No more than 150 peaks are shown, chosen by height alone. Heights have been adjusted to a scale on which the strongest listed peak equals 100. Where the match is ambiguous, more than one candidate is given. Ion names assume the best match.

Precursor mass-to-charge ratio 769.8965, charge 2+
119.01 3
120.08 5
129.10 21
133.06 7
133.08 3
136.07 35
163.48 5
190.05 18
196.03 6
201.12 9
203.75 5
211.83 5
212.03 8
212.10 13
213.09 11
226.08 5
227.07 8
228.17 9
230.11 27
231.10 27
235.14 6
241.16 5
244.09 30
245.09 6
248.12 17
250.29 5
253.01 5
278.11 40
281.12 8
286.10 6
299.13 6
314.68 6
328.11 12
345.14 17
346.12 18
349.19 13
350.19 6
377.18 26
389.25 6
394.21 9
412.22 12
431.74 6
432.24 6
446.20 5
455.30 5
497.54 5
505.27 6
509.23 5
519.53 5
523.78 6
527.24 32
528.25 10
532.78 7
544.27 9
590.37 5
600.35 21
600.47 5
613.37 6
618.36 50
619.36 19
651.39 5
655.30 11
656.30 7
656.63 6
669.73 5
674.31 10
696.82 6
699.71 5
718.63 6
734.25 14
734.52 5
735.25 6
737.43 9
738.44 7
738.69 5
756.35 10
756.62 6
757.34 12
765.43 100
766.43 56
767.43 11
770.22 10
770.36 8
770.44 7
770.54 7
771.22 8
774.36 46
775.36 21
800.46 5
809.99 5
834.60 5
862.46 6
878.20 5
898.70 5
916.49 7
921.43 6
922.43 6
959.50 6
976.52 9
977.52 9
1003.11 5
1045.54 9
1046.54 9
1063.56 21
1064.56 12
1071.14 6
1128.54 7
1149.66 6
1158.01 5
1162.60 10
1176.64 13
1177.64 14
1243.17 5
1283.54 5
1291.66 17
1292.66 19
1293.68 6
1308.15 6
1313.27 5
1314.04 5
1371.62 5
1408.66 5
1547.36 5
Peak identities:
248.12: y2
774.36: y7
921.43: y8
1162.60: y10
278.11: b3
377.18: b4
505.27: b5
618.36: b6
765.43: b7
431.74: b8^2
976.52: b9
1063.56: b10
1176.64: b11
1291.66: b12
230.11: y2-H2O
231.10: y2-NH3
345.14: y3-H2O
346.12: y3-NH3
756.35: y7-H2O
757.34: y7-NH3
600.35: b6-H2O
959.50: b9-NH3
1045.54: b10-H2O
349.19: a4
590.37: a6
737.43: a7
201.12: internal SL
212.10: internal PN
228.17: internal VK
244.09: internal DQ
281.12: internal PNS-H2O
299.13: internal PNS
389.25: internal KLF
412.22: internal PNSL
446.20: internal FPNS
527.24: internal PNSLD
655.30: internal PNSLDQ
120.08: immonium F
136.07: immonium Y
245.09: internal DQ M+1
350.19: a4 M+1
432.24: b8^2 M+1
528.25: internal PNSLD M+1
619.36: b6 M+1
656.30: internal PNSLDQ M+1
738.44: a7 M+1
766.43: b7 M+1
767.43: b7 M+2
775.36: y7 M+1
922.43: y8 M+1
977.52: b9 M+1
1046.54: b10-H2O M+1
1064.56: b10 M+1
1177.64: b11 M+1
1292.66: b12 M+1
1293.68: b12 M+2
Candidate: GGYVKLFPNSLDQT
Certainty: 99%
Modified residues: none | Formula: C70H107N17O22 | Calculated monoisotopic mass: 1537.7777 Da | Bonds covered: 10 of 13 | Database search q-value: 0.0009

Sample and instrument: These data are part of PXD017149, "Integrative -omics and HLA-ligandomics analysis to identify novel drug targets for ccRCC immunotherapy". The sample material stems from Homo sapiens. The sample: material: tumor tissue; clinical group: clear cell renal cell carcinoma; extract: HLA class II peptides (Tü39 and L243 immunoprecipitation). Which protease was used? None; the peptides were measured undigested. The measurements used LTQ Orbitrap as the mass spectrometer and HCD for fragmentation.